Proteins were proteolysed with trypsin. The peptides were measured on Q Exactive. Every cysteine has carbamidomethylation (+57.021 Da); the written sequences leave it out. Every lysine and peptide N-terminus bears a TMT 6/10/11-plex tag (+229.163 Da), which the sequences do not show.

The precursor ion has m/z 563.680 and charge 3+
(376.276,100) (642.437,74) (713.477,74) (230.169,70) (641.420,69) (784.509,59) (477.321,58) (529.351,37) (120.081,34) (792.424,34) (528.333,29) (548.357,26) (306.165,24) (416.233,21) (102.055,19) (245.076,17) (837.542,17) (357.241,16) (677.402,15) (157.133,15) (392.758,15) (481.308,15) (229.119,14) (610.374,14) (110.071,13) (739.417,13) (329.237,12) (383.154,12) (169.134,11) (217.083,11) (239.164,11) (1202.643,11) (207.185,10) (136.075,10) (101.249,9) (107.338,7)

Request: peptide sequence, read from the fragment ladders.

Converting the precursor at m/z 563.680 (3+) to neutral mass gives 1688.018 Da.

Beginning at water plus a proton (19.018), read the y ions from the C-terminus:
y1 376.276: +357.258 = K(+229.16)
y2 477.321: +101.045 = T
y3 548.357: +71.036 = A
y4 677.402: +129.045 = E
y5 792.424: +115.022 = D
Intact peptide (MH+) less the final y ion: 896.60 = unidentified residues

b ladder (N-terminus first), start = proton (1.007):
b1 329.237: +328.230 = V with the terminal +229.16
b3 529.351: +200.114 = possibly L/I + S, or T + V
b4 642.437: +113.086 = L/I
b5 713.477: +71.040 = A
b6 784.509: +71.032 = A

Between the cleavages of b 784.509 and y 792.424, by the precursor mass: 113.10 = L/I

These steps get as far as V[200.114 Da]LAALDEATK, leaving the gaps open. Mass does not tell L from I, so L stands for either.

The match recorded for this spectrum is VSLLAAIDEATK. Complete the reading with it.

200.114: SL, 200.116 by calculation
The whole peptide comes to 1688.013 Da, against 1688.018 measured.

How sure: almost certain
Matched peaks: 376.276 [y1], 642.437 [b4], 713.477 [b5], 230.169 [intact tag], 784.509 [b6], 477.321 [y2], 529.351 [b3], 792.424 [y5], 548.357 [y3], 102.055 [imm E], 245.076 [internal-DE], 677.402 [y4], 229.119 [internal-ID], 329.237 [b1], 217.083 [internal-DE-CO], 239.164 [y2 2+]